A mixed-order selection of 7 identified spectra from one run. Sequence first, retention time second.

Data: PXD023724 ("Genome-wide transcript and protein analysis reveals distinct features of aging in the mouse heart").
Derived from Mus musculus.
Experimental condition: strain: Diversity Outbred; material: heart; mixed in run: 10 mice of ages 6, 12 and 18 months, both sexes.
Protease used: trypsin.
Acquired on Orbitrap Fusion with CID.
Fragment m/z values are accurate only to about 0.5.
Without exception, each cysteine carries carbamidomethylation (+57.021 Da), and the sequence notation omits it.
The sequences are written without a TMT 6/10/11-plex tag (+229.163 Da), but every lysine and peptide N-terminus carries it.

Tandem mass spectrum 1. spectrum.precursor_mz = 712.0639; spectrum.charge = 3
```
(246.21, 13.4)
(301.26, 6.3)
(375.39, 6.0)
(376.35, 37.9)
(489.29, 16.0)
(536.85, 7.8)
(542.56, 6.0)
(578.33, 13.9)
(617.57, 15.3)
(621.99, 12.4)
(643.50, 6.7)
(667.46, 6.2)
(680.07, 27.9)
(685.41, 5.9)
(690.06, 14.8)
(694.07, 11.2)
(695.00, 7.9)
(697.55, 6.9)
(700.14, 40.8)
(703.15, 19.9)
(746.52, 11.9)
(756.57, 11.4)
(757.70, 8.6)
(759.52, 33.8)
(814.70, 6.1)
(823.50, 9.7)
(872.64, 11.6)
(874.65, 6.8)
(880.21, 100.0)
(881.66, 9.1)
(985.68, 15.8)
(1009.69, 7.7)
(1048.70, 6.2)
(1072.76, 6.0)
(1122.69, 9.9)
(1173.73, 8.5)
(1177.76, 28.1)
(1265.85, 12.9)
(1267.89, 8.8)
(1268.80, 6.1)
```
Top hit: IQGSAGEISTSQEQLK [99%]
Ions assigned: 376.35: y1, 536.85: b9++, 578.33: b10-H2O++, 617.57: y3, 621.99: b11-H2O++, 746.52: y4, 759.52: b13++, 814.70: b14-H2O++, 823.50: b14++ or y14-H2O++, 872.64: b7, 874.65: y5, 880.21: b15++, 985.68: b8, 1072.76: b9, 1173.73: b10
RT (min): 59.4

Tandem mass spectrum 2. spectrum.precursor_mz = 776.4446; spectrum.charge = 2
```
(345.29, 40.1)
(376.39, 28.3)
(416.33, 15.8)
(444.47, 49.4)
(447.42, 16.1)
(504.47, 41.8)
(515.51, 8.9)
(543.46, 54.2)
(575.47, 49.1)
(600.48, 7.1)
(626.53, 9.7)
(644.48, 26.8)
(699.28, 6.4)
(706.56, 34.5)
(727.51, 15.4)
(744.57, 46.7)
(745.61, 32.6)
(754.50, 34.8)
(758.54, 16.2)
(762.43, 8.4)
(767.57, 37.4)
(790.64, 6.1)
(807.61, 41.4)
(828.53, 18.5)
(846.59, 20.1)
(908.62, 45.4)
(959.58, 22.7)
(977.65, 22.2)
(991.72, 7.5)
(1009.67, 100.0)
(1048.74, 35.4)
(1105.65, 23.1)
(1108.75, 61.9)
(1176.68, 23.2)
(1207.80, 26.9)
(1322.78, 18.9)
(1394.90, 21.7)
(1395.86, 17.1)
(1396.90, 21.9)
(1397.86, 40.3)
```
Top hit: DVVTTTMAGAK [99%]
Ions assigned: 345.29: b1, 376.39: y1, 416.33: a2, 444.47: b2, 447.42: y2, 504.47: y3, 515.51: a3, 543.46: b3, 575.47: y4, 626.53: b4-H2O, 644.48: b4, 706.56: y5, 727.51: b5-H2O, 767.57: prec-H2O++, 790.64: y6-NH3, 807.61: y6, 828.53: b6-H2O, 846.59: b6, 908.62: y7, 959.58: b7-H2O, 977.65: b7, 991.72: y8-H2O, 1009.67: y8, 1048.74: b8, 1105.65: b9, 1108.75: y9, 1176.68: b10, 1207.80: y10
RT (min): 58.0

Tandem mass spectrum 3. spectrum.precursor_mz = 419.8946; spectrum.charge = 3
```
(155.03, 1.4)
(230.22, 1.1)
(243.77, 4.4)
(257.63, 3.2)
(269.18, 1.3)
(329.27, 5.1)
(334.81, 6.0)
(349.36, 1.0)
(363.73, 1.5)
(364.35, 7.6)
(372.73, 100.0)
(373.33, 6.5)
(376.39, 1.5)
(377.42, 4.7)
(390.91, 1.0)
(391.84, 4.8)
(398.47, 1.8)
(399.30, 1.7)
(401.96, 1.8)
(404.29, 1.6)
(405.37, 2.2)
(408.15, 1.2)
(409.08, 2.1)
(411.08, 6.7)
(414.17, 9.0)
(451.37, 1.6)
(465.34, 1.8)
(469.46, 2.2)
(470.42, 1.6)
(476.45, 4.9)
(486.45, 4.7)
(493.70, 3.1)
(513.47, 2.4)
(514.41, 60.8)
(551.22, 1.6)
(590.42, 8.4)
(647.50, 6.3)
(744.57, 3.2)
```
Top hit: FHPGNFGPR [99%]
Ions assigned: 329.27: y3, 334.81: b4++, 372.73: y7++, 377.42: b1, 391.84: b5++, 414.17: prec-H2O+++, 476.45: y4, 486.45: a2, 514.41: b2, 590.42: y5, 647.50: y6, 744.57: y7
RT (min): 39.5

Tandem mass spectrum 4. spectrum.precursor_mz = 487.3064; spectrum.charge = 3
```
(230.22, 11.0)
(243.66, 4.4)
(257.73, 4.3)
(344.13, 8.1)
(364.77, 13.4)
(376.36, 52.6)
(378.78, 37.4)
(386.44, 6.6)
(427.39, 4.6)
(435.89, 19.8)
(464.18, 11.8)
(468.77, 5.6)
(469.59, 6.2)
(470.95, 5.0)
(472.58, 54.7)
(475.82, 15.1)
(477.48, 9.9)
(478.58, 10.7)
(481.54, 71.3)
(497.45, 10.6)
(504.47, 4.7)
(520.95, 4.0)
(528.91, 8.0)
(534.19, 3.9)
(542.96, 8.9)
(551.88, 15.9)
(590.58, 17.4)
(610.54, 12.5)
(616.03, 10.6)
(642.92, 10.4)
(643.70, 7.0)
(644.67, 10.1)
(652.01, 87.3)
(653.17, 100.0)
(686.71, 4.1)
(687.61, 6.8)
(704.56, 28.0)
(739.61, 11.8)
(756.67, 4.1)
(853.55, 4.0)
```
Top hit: RQIENTLK [95%]
Ions assigned: 257.73: b2++, 376.36: y1, 378.78: b4++, 386.44: b1, 435.89: b5++, 477.48: b6-H2O++, 481.54: prec-H2O+++, 497.45: b2-NH3, 528.91: y7-H2O++, 542.96: b7++, 590.58: y3, 610.54: b3-NH3, 687.61: y4-NH3, 704.56: y4, 756.67: b4, 853.55: b5-NH3
RT (min): 28.6

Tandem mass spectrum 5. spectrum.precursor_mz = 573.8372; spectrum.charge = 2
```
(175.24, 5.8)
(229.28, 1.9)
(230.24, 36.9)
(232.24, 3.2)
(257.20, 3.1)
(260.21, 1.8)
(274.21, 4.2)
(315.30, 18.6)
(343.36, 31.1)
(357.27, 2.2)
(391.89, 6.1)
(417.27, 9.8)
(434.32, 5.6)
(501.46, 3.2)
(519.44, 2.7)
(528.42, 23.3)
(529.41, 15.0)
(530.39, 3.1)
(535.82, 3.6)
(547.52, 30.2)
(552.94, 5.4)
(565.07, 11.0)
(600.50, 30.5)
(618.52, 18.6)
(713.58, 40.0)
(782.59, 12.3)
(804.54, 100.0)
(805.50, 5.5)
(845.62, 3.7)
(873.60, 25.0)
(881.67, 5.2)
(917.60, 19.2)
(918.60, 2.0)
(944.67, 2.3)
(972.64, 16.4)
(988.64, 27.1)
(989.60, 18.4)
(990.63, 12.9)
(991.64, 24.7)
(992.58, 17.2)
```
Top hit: IWAICVR [99%]
Ions assigned: 175.24: y1, 257.20: y2-NH3, 274.21: y2, 315.30: a1, 343.36: b1, 417.27: y3-NH3, 434.32: y3, 501.46: a2, 529.41: b2, 547.52: y4, 565.07: prec-H2O++, 600.50: b3, 618.52: y5, 713.58: b4, 804.54: y6, 805.50: y6 isotope, 845.62: a5, 873.60: b5, 944.67: a6, 972.64: b6
RT (min): 101.1

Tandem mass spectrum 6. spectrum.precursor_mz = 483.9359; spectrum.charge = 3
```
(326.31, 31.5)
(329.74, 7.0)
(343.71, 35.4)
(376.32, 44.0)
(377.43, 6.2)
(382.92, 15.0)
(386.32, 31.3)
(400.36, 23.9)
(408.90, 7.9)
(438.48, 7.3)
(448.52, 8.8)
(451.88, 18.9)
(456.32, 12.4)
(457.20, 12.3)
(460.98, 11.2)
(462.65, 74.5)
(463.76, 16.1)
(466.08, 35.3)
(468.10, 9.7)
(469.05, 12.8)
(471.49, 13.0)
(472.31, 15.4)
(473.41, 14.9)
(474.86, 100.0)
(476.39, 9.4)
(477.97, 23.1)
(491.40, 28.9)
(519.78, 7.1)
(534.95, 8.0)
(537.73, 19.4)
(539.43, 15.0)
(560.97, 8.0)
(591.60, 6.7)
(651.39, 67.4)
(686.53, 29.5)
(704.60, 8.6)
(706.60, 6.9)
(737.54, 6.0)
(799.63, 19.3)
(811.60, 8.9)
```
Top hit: HTAFICDK [99%]
Ions assigned: 326.31: y3++, 343.71: b4++, 376.32: y1, 377.43: y1 isotope, 382.92: y4++, 400.36: b5++, 456.32: y5++, 471.49: b6-H2O++, 491.40: y2, 537.73: b7++, 539.43: b3, 651.39: y3, 686.53: b4, 799.63: b5
RT (min): 35.0

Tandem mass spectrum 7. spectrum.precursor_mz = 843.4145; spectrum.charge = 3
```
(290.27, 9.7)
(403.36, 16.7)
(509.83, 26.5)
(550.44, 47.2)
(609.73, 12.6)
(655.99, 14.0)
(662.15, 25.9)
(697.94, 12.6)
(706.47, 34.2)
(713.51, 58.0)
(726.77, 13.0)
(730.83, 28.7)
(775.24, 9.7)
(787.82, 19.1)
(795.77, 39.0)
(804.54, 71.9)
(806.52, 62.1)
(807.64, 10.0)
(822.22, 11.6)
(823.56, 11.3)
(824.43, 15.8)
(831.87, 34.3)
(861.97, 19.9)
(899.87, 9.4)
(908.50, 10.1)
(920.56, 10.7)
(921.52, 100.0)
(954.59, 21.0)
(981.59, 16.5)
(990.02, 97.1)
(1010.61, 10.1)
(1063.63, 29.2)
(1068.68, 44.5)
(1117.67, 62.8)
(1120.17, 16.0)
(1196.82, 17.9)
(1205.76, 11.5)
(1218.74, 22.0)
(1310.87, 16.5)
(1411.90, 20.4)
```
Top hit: DTCTVDPVTNQNLQYFLDR [99%]
Ions assigned: 290.27: y2, 403.36: y3, 509.83: b7++, 550.44: y4, 609.73: b9++, 655.99: y10++, 706.47: y11++, 713.51: y5, 730.83: b11++, 787.82: b12++, 795.77: y13-H2O++, 804.54: y13++, 806.52: b5, 807.64: b5 isotope, 823.56: y6-H2O, 824.43: y6-NH3, 861.97: y14++, 908.50: b14++, 921.52: b6, 954.59: y7, 990.02: b15++, 1063.63: b16++, 1068.68: y8, 1117.67: b8, 1120.17: b17++, 1196.82: y9, 1218.74: b9, 1310.87: y10, 1411.90: y11
RT (min): 119.8